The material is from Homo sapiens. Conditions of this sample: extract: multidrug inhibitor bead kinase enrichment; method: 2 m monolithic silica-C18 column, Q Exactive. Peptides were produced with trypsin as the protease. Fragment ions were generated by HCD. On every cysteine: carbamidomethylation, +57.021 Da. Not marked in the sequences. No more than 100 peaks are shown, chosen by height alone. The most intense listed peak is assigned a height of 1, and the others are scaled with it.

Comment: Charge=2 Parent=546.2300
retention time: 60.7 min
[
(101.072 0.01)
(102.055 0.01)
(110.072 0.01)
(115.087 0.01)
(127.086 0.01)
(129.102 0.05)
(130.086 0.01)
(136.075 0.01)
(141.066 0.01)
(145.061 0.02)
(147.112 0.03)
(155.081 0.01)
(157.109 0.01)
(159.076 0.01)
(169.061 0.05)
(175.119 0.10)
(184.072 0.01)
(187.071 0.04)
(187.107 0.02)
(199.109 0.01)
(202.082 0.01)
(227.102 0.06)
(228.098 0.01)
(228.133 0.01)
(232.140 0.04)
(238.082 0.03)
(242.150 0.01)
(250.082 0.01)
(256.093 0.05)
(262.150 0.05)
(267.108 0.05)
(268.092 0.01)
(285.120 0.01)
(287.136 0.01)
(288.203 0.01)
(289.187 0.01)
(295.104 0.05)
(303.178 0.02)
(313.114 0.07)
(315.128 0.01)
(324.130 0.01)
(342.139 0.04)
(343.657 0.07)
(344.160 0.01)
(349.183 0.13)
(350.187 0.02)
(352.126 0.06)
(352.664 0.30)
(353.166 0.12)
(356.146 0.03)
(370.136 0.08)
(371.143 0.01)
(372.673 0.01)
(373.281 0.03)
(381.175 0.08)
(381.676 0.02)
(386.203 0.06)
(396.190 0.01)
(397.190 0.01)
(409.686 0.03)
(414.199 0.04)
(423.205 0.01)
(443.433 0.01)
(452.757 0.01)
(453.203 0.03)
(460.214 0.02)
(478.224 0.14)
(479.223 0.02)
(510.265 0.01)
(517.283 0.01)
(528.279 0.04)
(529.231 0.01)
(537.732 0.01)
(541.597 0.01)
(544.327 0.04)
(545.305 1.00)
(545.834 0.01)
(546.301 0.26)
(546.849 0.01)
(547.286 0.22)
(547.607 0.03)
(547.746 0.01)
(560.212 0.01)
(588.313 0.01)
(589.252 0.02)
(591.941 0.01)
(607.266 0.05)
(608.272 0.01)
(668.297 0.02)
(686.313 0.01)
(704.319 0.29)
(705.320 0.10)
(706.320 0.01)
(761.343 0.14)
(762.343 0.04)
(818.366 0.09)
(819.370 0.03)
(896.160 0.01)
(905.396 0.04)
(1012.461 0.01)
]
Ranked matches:
* EGSGGPQ(deam)ESSR | fairly high
Modified residues: deamidation on Q7
Chemical formula: C41H66N14O21
Theoretical neutral mass: 1090.4527 Da
Matched intensity: 50%
Protein: Serine/threonine-protein kinase PAK 4 (PAK4, O96013)
Species: Homo sapiens
Observed mass: 1090.445 Da
Residues the ladder does not order: E1-G2
Ion assignments: 175.119 y1, 262.150 y2, 349.183 y3, 478.224 y4, 607.266 y5, 704.319 y6, 352.664 y6++, 761.343 y7, 381.175 y7++, 818.366 y8, 409.686 y8++, 905.396 y9, 453.203 y9++, 187.071 b2, 157.109 y1-H2O, 460.214 y4-H2O, 589.252 y5-H2O, 686.313 y6-H2O, 343.657 y6-H2O++, 169.061 b2-H2O, 256.093 b3-H2O, 313.114 b4-H2O, 370.136 b5-H2O, 102.055 a1, 159.076 a2, 127.086 internal GP-CO, 145.061 internal GS, 155.081 internal GP, 184.072 internal GSG-H2O, 199.109 internal PQ(deam)-CO, 202.082 internal GSG, 227.102 internal PQ(deam), 356.146 internal PQ(deam)E, 344.160 y6-H2O++ M+1, 350.187 y3 M+1, 353.166 y6++ M+1, 381.676 y7++ M+1, 479.223 y4 M+1, 608.272 y5 M+1, 705.320 y6 M+1, 706.320 y6 M+2, 762.343 y7 M+1, 819.370 y8 M+1